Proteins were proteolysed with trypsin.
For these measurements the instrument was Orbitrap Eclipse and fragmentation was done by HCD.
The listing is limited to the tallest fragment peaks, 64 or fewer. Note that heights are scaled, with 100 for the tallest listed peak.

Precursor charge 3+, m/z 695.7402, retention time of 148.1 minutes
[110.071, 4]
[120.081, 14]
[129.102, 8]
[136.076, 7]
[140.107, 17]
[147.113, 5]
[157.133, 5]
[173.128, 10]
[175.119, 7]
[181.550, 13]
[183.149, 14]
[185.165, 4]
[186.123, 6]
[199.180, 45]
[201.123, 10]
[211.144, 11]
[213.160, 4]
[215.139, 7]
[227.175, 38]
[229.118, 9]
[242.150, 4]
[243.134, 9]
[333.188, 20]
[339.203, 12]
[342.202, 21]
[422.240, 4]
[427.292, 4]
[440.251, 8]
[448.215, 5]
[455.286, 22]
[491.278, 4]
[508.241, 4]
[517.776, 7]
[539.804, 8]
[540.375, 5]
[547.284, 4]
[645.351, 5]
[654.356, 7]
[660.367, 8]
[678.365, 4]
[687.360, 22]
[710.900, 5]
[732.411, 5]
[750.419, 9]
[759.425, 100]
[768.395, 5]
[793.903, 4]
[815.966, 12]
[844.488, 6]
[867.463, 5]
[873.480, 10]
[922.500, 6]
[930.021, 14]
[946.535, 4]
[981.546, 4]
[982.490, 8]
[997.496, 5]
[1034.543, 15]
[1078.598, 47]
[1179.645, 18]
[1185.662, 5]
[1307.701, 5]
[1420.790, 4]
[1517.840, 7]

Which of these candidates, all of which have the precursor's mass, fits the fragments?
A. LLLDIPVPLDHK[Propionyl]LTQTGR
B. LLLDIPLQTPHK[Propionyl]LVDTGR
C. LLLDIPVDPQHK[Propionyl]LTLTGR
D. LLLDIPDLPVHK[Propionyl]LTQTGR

Answer: B
Matches among the b and y ions: 11 for A, 22 for B, 11 for C and 11 for D.

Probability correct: 90%
Explained peaks:
* 759.43 = y13^2
* 1078.60 = y9
* 199.18 = a2
* 227.18 = b2
* 455.29 = b4
* 342.20 = internal LLD
* 333.19 = y3
* 1179.65 = y10
* 930.02 = y16^2
* 183.15 = internal IP-CO
* 339.20 = internal PLQ
* 815.97 = y14^2
* 211.14 = internal IP
* 201.12 = internal LD-CO
* 873.48 = y15^2
* 229.12 = internal LD
* 750.42 = y13-H2O^2
* 440.25 = internal PLQT
* 660.37 = y6
* 539.80 = y9^2
* 654.36 = y11^2
* 1517.84 = y13
* 175.12 = y1
* 844.49 = y7
* 645.35 = y11-H2O^2
* 1307.70 = y11
* 448.22 = y4
* 710.90 = y12^2
* 110.07 = immonium H
* 185.17 = internal LV-CO
* 242.15 = internal LQ
* 213.16 = internal LV
* 427.29 = a4
* 981.55 = y8
* 1420.79 = y12
* 491.28 = y8^2
* 547.28 = y5